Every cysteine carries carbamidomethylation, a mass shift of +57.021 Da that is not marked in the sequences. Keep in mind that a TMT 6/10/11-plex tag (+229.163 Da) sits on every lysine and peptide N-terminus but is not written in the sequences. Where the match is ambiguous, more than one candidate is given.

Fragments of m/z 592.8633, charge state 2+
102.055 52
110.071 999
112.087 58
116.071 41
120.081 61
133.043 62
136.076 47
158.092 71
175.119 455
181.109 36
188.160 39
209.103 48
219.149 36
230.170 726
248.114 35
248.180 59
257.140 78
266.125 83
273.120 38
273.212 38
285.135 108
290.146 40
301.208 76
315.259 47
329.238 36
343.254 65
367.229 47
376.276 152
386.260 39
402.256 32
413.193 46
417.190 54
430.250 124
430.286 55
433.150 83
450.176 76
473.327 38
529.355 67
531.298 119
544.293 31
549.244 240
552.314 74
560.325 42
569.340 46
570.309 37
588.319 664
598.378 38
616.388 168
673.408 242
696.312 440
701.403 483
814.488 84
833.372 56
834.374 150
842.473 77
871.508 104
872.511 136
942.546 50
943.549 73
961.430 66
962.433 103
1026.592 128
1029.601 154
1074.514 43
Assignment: LSVSPPSLR
Probability: 90%
Alternatives: none
Mods: only the fixed ones
Chemical formula: C50[13C]4H94N13[15N]O15
Backbone bonds with an ion: 5 of 8
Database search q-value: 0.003
From protein: E3 ubiquitin-protein ligase CBL-C (CBLC, Q9ULV8)
Position in protein: 37-45
Species: Homo sapiens
Precursor neutral mass: 1183.712 Da
Fragment assignments: immonium R-NH3 = 112.087, y1-NH3 = 158.092, y1 = 175.119, intact tag = 230.170, a1 = 315.259, b1 = 343.254, b2 = 430.286, b3 = 529.355, y5-NH3 = 552.314, y5 = 569.340, b4-H2O = 598.378, b4 = 616.388, y8 = 842.473

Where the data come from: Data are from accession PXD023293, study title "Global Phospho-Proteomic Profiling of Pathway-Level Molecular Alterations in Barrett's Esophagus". Biological source: Homo sapiens. Sample details: material: esophageal biopsy; multiplexed: Barrett's esophagus, paired adjacent normal and non-Barrett's control biopsies. Enzyme: trypsin. The spectra were recorded on Q Exactive HF-X. Charge deconvolution was applied to those fragments whose charge was readable.